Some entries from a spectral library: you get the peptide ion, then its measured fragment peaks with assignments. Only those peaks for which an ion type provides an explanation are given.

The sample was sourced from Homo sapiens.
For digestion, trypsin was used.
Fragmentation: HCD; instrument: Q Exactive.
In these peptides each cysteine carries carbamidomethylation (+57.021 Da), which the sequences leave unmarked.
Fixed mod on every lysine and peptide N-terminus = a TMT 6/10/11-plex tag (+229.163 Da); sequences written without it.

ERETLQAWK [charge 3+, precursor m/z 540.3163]
159.092/37% (imm(W))
230.170/80% (whole tag)
258.160/7% (b2²⁺)
273.167/23% (y2-NH3²⁺)
308.683/12% (y3-NH3²⁺)
314.170/6% (b3-NH3²⁺)
331.217/7% (a1)
359.209/27% (b1)
373.204/16% (b4²⁺)
376.275/100% (y1)
429.747/8% (b5²⁺)
479.780/37% (y6-NH3²⁺)
493.777/68% (b6²⁺)
498.286/8% (b2-NH3)
529.294/15% (b7²⁺)
534.637/15% (parent-NH3³⁺)
562.355/84% (y2)
622.332/15% (b8²⁺)
627.330/28% (b3-NH3)
633.391/56% (y3)
728.377/61% (b4-NH3)
744.424/24% (y4-NH3)
761.446/22% (y4)
830.489/8% (a5)
841.455/17% (b5-NH3)
858.484/8% (b5)
874.526/7% (y5)
969.516/16% (b6-NH3)
986.542/16% (b6)
1029.582/20% (a7)
1057.582/14% (b7)
Assignment confidence: 0.99

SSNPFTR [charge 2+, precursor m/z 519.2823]
120.081/8% (imm(F))
158.093/20% (y1-NH3)
175.119/78% (y1)
230.170/100% (whole tag)
259.140/20% (y2-NH3)
276.166/9% (y2)
289.206/9% (a1)
317.202/9% (b1)
404.234/23% (b2)
490.281/20% (a3)
503.262/23% (y4-NH3)
510.277/12% (parent-H2O²⁺)
615.329/11% (b4)
617.303/11% (y5-NH3)
634.330/8% (y5)
721.364/13% (y6)
734.404/22% (a5)
762.401/16% (b5)
Assignment confidence: 0.90

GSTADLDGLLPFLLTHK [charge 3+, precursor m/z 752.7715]
120.081/7% (imm(F))
201.124/2% (internal-DL-CO)
211.144/4% (internal-LP)
217.134/23% (internal-PF-CO)
229.118/7% (internal-DL)
230.170/32% (whole tag)
239.114/2% (internal-TH)
245.128/30% (internal-PF)
257.171/14% (y2²⁺)
287.192/2% (b1)
307.695/9% (y3²⁺)
344.145/2% (internal-DLD)
358.212/23% (internal-LPF)
364.237/7% (y4²⁺)
374.223/2% (b2)
376.276/55% (y1)
420.778/7% (y5²⁺)
471.296/2% (internal-LLPF)
475.272/5% (b3)
495.324/2% (y2-H2O)
513.335/45% (y2)
533.835/2% (y7-H2O²⁺)
542.839/7% (y7²⁺)
546.308/15% (b4)
596.373/4% (y3-H2O)
614.383/50% (y3)
661.335/67% (b5)
727.467/27% (y4)
774.421/10% (b6)
840.552/9% (y5)
889.446/35% (b7)
946.468/100% (b8)
987.622/9% (y6)
1031.558/24% (a9)
1059.552/48% (b9)
1066.658/2% (y7-H2O)
1084.672/36% (y7)
1144.639/2% (a10)
1172.633/21% (b10)
Assignment confidence: 0.99

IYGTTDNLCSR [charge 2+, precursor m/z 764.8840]
133.043/6% (imm(C(cam)))
136.075/2% (imm(Y))
158.092/6% (y1-NH3)
175.119/16% (y1)
217.082/2% (internal-TD)
230.170/100% (whole tag)
245.124/7% (y2-NH3)
248.069/2% (internal-CS)
262.150/7% (y2)
315.259/40% (a1)
331.125/2% (internal-TDN)
343.254/45% (b1)
405.155/11% (y3-NH3)
422.182/5% (y3)
478.323/3% (a2)
506.318/14% (b2)
518.240/2% (y4-NH3)
535.264/5% (y4)
563.338/9% (b3)
631.296/4% (y5-H2O)
632.280/9% (y5-NH3)
636.388/2% (a4)
649.308/65% (y5)
664.385/11% (b4)
755.880/6% (parent-H2O²⁺)
880.461/27% (b6)
966.430/4% (y8)
994.503/19% (b7)
1023.451/20% (y9)
1107.588/6% (b8)
1186.516/41% (y10)
Assignment confidence: 0.99